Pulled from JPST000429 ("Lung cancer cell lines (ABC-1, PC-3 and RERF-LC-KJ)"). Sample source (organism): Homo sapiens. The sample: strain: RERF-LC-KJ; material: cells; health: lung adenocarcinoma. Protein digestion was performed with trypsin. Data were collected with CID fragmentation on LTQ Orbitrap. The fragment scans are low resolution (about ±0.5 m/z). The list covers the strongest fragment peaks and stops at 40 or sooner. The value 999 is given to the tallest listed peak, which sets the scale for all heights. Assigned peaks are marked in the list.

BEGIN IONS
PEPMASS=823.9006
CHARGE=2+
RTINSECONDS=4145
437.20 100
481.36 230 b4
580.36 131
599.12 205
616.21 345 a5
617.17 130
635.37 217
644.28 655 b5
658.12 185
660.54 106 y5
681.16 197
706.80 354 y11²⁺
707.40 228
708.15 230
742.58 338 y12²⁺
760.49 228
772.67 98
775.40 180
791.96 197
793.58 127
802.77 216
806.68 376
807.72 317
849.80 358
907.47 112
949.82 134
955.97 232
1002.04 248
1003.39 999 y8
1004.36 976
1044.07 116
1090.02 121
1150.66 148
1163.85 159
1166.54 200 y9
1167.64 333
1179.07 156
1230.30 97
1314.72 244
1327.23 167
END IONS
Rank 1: YAVM[Oxidation]YPVFNELER
How sure: 99%
PTMs: oxidation on M4
Molecular formula: C76H111N17O22S
Matched intensity: 32%
Bonds covered: 5 of 12
Peptide ends: one end was not made by the enzyme